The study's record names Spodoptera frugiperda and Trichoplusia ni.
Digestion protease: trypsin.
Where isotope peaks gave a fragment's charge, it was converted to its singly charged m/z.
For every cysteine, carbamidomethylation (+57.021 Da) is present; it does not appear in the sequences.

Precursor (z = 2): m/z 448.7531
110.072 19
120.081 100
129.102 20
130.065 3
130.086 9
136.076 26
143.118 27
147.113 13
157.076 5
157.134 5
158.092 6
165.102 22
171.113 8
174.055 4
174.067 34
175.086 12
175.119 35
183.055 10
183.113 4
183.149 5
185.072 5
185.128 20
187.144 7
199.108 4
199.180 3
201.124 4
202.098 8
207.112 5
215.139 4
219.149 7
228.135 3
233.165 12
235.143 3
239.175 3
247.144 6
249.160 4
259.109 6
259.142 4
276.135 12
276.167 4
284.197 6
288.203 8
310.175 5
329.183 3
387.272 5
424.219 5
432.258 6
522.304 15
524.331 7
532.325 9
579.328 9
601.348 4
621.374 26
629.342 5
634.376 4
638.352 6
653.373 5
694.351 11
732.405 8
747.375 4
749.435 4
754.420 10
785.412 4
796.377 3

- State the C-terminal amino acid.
  Residue: arginine (R).

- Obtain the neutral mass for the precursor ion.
  It comes to 895.492 Da, via (m/z − 1.00728) × 2.

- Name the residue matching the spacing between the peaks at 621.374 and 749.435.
  That is a gap of 128.061, so it matches glutamine (Q) (residue mass 128.059).

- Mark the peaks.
  immonium F at 120.081, y1-NH3 at 158.092, y1 at 175.119, b2-NH3 at 259.109, y2-NH3 at 259.142, b2 at 276.135, y2 at 276.167, y4 at 522.304, y5 at 621.374, y6-NH3 at 732.405, y6 at 749.435

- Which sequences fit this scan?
  FQVFVTR 0.98